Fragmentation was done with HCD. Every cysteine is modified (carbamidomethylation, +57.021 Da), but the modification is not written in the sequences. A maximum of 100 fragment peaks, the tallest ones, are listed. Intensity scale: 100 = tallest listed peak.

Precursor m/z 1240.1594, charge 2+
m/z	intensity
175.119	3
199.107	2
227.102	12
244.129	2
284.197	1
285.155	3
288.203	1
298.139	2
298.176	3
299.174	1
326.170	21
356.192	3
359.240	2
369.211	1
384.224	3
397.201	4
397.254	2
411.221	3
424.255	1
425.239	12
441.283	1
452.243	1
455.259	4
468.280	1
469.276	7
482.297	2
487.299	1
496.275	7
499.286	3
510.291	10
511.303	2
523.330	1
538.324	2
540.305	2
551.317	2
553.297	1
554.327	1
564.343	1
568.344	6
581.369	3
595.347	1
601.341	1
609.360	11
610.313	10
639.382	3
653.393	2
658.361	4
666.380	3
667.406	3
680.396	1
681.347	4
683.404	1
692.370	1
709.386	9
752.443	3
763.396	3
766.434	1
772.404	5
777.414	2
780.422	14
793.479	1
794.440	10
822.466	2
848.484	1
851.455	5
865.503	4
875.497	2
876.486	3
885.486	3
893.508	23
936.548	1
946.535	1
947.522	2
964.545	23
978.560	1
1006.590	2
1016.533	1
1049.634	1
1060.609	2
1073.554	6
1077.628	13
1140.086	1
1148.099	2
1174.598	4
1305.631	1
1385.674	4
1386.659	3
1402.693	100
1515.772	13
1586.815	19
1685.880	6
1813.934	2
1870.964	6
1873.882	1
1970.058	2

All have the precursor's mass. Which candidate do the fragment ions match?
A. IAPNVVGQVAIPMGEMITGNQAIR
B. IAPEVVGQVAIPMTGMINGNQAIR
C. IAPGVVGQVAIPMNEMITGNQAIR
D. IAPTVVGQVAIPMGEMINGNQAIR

Candidate B, IAPEVVGQVAIPMTGMINGNQAIR. Totals of matched b and y ions: 7 for A, 27 for B, 7 for C and 16 for D.

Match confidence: very high, 99%
Fragment annotation:
1402.693 → y13
893.508 → b9
964.545 → b10
326.170 → int. PEV
1586.815 → y15
1077.628 → b11
1515.772 → y14
425.239 → int. PEVV
227.102 → int. PE
609.360 → b6
794.440 → b8
510.291 → b5
1870.964 → y18
1685.880 → y16
1073.554 → y10
772.404 → y7
1174.598 → y11
1385.674 → y13-NH3
658.361 → y6
356.192 → int. GQVA
175.119 → y1
285.155 → int. VGQ
876.486 → b9-NH3
666.380 → b7
885.486 → y8
411.221 → b4
384.224 → int. VVGQ
581.369 → a6
947.522 → b10-NH3
482.297 → a5
875.497 → b9-H2O
1148.099 → y22^2
298.139 → int. APE
777.414 → b8-NH3
1813.934 → y17
359.240 → y3
199.107 → int. PE-CO
1060.609 → b11-NH3
1305.631 → y12
284.197 → int. VAI
288.203 → y2
946.535 → b10-H2O
936.548 → a10
299.174 → int. QVA
487.299 → y4
1016.533 → y9
1049.634 → a11
601.341 → y5